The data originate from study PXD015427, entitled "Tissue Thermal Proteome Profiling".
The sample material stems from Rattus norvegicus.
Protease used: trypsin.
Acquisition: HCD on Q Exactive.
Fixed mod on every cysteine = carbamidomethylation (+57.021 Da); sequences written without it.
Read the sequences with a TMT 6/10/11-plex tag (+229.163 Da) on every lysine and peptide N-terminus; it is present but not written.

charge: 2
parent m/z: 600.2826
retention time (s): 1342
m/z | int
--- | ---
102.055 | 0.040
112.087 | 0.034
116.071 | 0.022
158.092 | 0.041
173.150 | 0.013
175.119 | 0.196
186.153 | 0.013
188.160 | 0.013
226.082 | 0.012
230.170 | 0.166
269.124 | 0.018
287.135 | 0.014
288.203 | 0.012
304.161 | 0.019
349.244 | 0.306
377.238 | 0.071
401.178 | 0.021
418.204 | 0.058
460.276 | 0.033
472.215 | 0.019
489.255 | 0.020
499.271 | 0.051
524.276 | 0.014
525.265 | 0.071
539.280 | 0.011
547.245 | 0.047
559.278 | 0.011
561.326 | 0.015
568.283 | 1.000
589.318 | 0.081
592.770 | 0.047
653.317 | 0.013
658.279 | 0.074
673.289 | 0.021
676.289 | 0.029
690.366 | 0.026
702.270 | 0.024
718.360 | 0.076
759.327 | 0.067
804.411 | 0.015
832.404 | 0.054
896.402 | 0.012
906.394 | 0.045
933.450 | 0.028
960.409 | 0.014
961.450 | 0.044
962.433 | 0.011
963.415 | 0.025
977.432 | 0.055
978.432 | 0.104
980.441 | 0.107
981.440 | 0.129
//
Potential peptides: {"FM[+15.9949]EENER": "99%"}
Mods: oxidation on M2; Calculated monoisotopic mass: 1198.5491 Da; Mass error: +1.3 ppm; Backbone bonds with an ion: 6 of 6; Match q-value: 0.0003; Protein: B-cell receptor-associated protein (Bcap29, Q5XIU4); Taxon: Rattus norvegicus; Order taken from the database: none
Annotation: immonium E (102.055), immonium R-NH3 (112.087), y1-NH3 (158.092), y1 (175.119), tag ion (230.170), y2-NH3 (287.135), y2 (304.161), a1 (349.244), b1 (377.238), y3-NH3 (401.178), y3 (418.204), b2-CH4SO (460.276), b2 (524.276), y4 (547.245), precursor-CH4SO^2 (568.283), b3-CH4SO (589.318), b3 (653.317), y5-H2O (658.279), y5 (676.289), b4-CH4SO (718.360), y6-CH4SO (759.327), b5-CH4SO (832.404), b5 (896.402), b6-CH4SO (961.450)